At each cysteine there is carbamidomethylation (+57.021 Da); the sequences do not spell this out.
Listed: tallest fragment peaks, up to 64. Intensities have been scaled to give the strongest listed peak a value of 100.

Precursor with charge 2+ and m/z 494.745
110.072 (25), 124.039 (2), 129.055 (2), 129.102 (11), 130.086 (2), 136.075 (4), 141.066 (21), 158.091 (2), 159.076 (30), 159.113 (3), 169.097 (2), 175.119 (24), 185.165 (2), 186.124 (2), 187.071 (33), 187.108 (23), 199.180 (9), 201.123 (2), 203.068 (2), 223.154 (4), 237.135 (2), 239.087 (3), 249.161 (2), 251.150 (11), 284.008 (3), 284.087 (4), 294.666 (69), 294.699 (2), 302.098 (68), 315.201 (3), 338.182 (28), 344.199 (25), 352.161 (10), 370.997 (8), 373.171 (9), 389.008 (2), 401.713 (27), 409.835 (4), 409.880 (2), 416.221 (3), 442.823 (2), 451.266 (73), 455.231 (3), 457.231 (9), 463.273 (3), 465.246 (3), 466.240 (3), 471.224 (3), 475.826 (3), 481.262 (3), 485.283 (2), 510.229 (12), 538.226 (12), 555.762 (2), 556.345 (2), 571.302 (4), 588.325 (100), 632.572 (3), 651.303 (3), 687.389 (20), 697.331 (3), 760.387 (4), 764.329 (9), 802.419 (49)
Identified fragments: {"175.119": "y1+ +R", "338.182": "y2+ +Y", "451.266": "y3+ +L", "588.325": "y4+ +H", "294.666": "y4++", "687.389": "y5+ +V", "344.199": "y5++", "802.419": "y6+ +D", "401.713": "y6++", "466.240": "y7++ +E", "187.071": "b2+ +GE", "302.098": "b3+ +D", "538.226": "b5+ +VH", "651.303": "b6+ +L", "158.091": "y1-NH3+", "571.302": "y4-NH3+", "457.231": "y7-H2O++", "284.087": "b3-H2O+", "159.076": "a2+", "510.229": "a5+", "223.154": "int. HL-CO", "237.135": "int. VH", "251.150": "int. HL", "352.161": "int. DVH", "465.246": "int. DVHL", "110.072": "imm. H", "136.075": "imm. Y"}
First choice: GEDVHLYR - 99%
Elemental formula: C43H65N13O14; Monoisotopic mass: 987.4774 Da; Cleavages seen: 7 of 7; Observed mass: 987.475 Da; Stretches of unproven order: none

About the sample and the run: Organism of origin: Homo sapiens. Fragmentation method: HCD.